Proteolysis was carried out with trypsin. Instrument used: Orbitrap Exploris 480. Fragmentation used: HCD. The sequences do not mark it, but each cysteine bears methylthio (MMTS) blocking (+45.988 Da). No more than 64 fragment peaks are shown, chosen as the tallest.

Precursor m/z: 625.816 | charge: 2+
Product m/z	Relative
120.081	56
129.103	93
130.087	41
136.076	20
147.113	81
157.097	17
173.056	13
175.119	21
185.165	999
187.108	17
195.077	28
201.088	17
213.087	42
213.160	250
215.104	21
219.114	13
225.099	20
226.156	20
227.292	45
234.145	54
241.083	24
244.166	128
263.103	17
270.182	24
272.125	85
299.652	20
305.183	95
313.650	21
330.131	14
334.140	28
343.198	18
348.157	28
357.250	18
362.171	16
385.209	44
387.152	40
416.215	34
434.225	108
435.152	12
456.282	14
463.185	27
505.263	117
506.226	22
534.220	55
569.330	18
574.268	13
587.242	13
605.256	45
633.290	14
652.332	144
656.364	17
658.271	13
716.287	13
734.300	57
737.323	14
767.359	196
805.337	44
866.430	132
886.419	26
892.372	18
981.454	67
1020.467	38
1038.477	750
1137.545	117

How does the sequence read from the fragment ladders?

Precursor m/z 625.816, charge 2+, neutral mass 1249.617 Da.

From a start of water plus a proton (19.018), the y ions read from the C-terminal end:
y1 147.113: +128.095 = K
y2 234.145: +87.032 = S
y3 305.183: +71.038 = A
y4 434.225: +129.042 = E
y5 505.263: +71.038 = A
y6 652.332: +147.069 = F
y7 767.359: +115.027 = D
y8 866.430: +99.071 = V
y9 981.454: +115.024 = D
y10 1038.477: +57.023 = G
y11 1137.545: +99.068 = V
Remainder from the last y ion to MH+: 113.08 = L/I

b series, N-terminal residue first, counted from a proton (1.007):
b2 213.160: +212.153 = possibly L/I + V
b3 270.182: +57.022 = G
b4 385.209: +115.027 = D

The sequence assigned to this spectrum is LVGDVDFAEASK, and its computed mass is 1249.619 Da. The ladders do not distinguish L from I.

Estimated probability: 0.99
Annotated peaks: a2 = 185.17, y10 = 1038.48, b2 = 213.16, y7 = 767.36, y6 = 652.33, y8 = 866.43, y11 = 1137.55, y5 = 505.26, y4 = 434.23, y3 = 305.18, y1-H2O = 129.10, VGD internal = 272.13, y1 = 147.11, y9 = 981.45, immonium F = 120.08, y2 = 234.15, b4 = 385.21, y1-NH3 = 130.09, GDVD internal = 387.15, y10-H2O = 1020.47, y4-H2O = 416.22, DFA internal = 334.14, FAE internal = 348.16, DFAE internal = 463.19, b3 = 270.18, DV internal = 215.10, DV-CO internal = 187.11, VG internal = 157.10, DF internal = 263.10, AE internal = 201.09, VDF internal = 362.17, DVD internal = 330.13, GD internal = 173.06, FA internal = 219.11